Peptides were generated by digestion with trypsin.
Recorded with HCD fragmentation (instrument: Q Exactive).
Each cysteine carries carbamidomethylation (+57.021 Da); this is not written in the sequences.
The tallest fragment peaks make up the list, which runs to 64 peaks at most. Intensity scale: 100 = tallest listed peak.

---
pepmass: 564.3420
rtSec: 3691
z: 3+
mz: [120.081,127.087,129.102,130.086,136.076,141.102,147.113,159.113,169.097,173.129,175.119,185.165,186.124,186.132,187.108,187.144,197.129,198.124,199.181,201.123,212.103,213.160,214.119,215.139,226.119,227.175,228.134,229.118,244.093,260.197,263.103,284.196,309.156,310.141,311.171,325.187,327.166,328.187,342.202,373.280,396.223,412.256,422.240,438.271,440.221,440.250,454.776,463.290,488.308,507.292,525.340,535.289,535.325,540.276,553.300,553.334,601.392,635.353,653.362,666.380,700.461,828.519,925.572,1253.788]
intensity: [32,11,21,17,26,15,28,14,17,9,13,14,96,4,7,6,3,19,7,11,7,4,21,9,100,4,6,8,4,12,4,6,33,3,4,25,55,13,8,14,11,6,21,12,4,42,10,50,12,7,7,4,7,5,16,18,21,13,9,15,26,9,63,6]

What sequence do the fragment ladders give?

Given a precursor m/z of 564.3420 and a charge of 3+, the neutral mass equals 1690.004 Da.

In the y series, reading runs from the C-terminus and begins at water plus a proton (19.018):
y1 147.113: +128.095 = K
y2 260.197: +113.084 = L/I
y3 373.280: +113.083 = L/I
y4 488.308: +115.028 = D
y5 601.392: +113.084 = L/I
y6 700.461: +99.069 = V
y7 828.519: +128.058 = Q
y8 925.572: +97.053 = P
What remains between the final y ion and the whole peptide (MH+)? 765.44 = residues left unassigned

b fragments, read from the N-terminus, starting with one proton (1.007):
b2 214.119: +213.112 = possibly G + R, or N + V
b3 311.171: +97.052 = P
b5 540.276: +229.105 = possibly Q + T
b6 653.362: +113.086 = L/I

Across the two ladders, b 653.362 to the complement of y 925.572: 113.08 = L/I

Putting the steps together: [213.112 Da]P[229.105 Da]LLPQVLDLLK. This is not a full sequence. L = Leu or Ile.

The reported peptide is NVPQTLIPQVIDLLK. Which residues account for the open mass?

The gap of 213.112 is NV, calculated 213.111.
The gap of 229.105 is QT, calculated 229.106.
The peptide's calculated mass is 1690.003 Da.

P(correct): 0.99
Peak labels: 186.124 a2; 925.572 y8; 327.166 int(PQT); 463.290 y8++; 440.250 int(PQTL); 309.156 int(PQT-H2O); 147.113 y1; 700.461 y6; 325.187 int(VPQ); 601.392 y5; 129.102 y1-H2O; 214.119 b2; 553.334 int(PQTLI); 130.086 y1-NH3; 553.300 int(PQVID); 666.380 int(PQVIDL); 373.280 y3; 635.353 b6-H2O; 328.187 int(VID); 438.271 int(IPQV); 260.197 y2; 488.308 y4; 454.776 y8-NH3++; 828.519 y7; 653.362 b6; 342.202 int(IDL); 187.144 y3++; 540.276 b5; 311.171 b3